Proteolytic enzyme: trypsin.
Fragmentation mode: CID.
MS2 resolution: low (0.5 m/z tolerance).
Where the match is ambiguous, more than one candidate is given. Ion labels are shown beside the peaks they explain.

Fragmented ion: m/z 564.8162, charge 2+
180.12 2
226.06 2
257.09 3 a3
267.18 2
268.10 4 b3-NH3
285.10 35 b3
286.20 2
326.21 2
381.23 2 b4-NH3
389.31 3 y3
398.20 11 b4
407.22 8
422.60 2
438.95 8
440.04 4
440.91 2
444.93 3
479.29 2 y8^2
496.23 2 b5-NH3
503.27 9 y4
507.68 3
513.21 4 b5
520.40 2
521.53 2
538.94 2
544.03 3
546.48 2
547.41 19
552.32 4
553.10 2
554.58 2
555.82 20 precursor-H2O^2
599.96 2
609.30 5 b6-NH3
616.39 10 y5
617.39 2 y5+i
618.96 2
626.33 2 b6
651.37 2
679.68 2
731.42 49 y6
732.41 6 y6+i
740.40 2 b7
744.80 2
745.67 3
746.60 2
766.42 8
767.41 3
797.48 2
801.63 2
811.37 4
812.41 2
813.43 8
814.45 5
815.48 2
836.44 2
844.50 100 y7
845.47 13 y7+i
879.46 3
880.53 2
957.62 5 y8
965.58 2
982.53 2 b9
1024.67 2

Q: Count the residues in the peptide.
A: It contains 10 residues.

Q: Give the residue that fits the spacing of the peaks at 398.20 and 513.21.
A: The gap amounts to 115.01; the matching residue is aspartate (D) at residue mass 115.03.

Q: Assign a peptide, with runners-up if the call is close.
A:
1. NGLLDLNLEK (confidence 99%)

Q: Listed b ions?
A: b3, b4, b5, b6, b7 and b9.

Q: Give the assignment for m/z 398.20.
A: m/z 398.20 = b4; the first 4 residues (NGLL), charge 1+.

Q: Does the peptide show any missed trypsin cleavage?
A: No missed sites.